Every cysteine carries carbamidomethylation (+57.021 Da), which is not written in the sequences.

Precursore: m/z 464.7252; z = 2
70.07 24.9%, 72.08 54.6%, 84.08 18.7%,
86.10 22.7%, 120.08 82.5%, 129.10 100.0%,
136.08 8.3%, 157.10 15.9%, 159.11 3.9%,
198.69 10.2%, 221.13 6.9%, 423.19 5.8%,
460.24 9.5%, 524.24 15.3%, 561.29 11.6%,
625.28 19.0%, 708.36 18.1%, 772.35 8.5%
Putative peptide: GVFTTM[+15.9949]EK
Probability: 99%
Formula: C40H65N9O14S
Precursor mass error: -1.4 ppm
Explained intensity: 82%
Cleavages seen: 4 of 7
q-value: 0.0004
Source protein: Glyceraldehyde-3-phosphate dehydrogenase (GAPDH, P04406)
Observed mass: 927.436 Da
Ions assigned:
70.07 24.9% "none", 72.08 54.6% "imm V", 84.08 18.7% "imm K-17",
86.10 22.7% "none", 120.08 82.5% "imm F", 129.10 100.0% "a2",
136.08 8.3% "none", 157.10 15.9% "b2", 159.11 3.9% "none",
198.69 10.2% "none", 221.13 6.9% "none", 423.19 5.8% "y3",
460.24 9.5% "y4-64", 524.24 15.3% "y4", 561.29 11.6% "y5-64",
625.28 19.0% "y5", 708.36 18.1% "y6-64", 772.35 8.5% "y6"

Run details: Source organism: Homo sapiens. Quantitative label-free proteomics of neutrophil extracellular trap (NET) proteins released by ultra-pure neutrophils stimulated with PMA (NOX2-dependent) or the calcium ionophore A23187 (NOX2-independent) for 4 h. These runs hold NETs from three healthy donors, each stimulated with both agonists; the wider study also compares rheumatoid arthritis and lupus neutrophils. Conditions of this sample: material: neutrophil extracellular trap proteins (nuclease-released); treatment: PMA (phorbol 12-myristate 13-acetate); dose: 50 nM; time: 4 h stimulation; medium: RPMI 1640 with 2% human AB serum. Protein cleavage by trypsin. MS used: Q Exactive.